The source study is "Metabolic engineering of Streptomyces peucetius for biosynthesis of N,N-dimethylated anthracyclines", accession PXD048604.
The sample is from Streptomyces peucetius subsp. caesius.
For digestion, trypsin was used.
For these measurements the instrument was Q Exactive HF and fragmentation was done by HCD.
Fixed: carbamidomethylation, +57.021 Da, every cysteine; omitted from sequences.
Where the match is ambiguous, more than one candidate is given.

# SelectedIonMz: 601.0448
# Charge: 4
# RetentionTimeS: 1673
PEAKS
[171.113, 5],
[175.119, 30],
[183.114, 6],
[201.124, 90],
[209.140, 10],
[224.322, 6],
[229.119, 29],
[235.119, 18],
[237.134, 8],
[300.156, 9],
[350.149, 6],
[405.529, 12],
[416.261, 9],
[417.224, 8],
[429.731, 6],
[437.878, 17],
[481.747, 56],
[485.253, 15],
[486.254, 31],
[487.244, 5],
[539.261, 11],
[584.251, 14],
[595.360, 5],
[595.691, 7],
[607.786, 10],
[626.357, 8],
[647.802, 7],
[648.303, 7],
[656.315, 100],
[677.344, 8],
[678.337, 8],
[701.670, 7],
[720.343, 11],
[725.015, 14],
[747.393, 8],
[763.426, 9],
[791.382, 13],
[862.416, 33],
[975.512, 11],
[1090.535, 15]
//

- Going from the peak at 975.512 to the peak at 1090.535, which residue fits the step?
  Delta = 115.023; match: aspartate (D) (residue mass 115.027).

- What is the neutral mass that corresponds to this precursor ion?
  Neutral mass = 4 × (m/z − 1.00728) = 2400.150 Da.

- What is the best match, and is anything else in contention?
  DLAAVRHPDDPHDERSGMGLGR
Confidence in the match: 99%

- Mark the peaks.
  - 171.113: internal AV
- 175.119: y(1)
- 201.124: a(2)
- 229.119: b(2)
- 235.119: internal HP
- 300.156: b(3)
- 350.149: internal HPD
- 405.529: y(11)+++
- 417.224: y(8)++
- 437.878: y(12)+++
- 481.747: y(9)++
- 539.261: y(10)++
- 607.786: y(11)++
- 626.357: b(6)
- 647.802: y(12)-NH3++
- 648.303: y(12)-NH3++ iso1
- 656.315: y(12)++
- 677.344: y(7)
- 720.343: b(13)++
- 725.015: y(20)+++
- 763.426: b(7)
- 975.512: b(9)
- 1090.535: b(10)

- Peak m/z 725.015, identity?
  Peak at m/z 725.015, assigned y(20)+++: the last 20 residues (AAVRHPDDPHDERSGMGLGR), charge 3+.